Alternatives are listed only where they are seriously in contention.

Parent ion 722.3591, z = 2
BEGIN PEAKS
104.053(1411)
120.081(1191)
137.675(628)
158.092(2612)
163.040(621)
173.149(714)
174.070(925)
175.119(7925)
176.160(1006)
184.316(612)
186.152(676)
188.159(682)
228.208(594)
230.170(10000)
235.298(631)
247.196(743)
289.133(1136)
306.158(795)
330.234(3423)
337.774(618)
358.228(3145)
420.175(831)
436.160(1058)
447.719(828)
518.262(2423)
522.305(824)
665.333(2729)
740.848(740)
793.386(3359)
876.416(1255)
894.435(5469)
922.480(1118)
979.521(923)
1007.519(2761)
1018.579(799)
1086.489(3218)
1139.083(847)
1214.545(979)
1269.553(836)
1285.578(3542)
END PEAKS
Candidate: (tmt)-QC(cam)FQTIMMR (confidence 99%)
Elemental formula: C58[13C]4H103N16[15N]O16S3
Intensity explained: 73%
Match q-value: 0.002
Source protein: cGMP-dependent protein kinase 1 (PRKG1, Q13976)
Location: 195-203
Taxon: Homo sapiens
Observed mass: 1442.704 Da
Order not shown by the fragments: none
Annotation: 175.119 -> y1, 306.158 -> y2, 1086.489 -> y8, 358.228 -> b1, 518.262 -> b2, 665.333 -> b3, 793.386 -> b4, 894.435 -> b5, 1007.519 -> b6, 158.092 -> y1-17, 289.133 -> y2-17, 420.175 -> y3-17, 876.416 -> b5-18, 330.234 -> a1, 979.521 -> a6, 104.053 -> imm(M), 120.081 -> imm(F), 230.170 -> intact tag

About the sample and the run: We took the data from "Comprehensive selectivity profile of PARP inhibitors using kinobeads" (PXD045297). The analysed material came from Homo sapiens. Recorded for this sample: material: lysate mix of HEK293, K-562, HepG2 cells and placenta; method: kinobeads pull-down, TMT labelled. Protein cleavage by trypsin.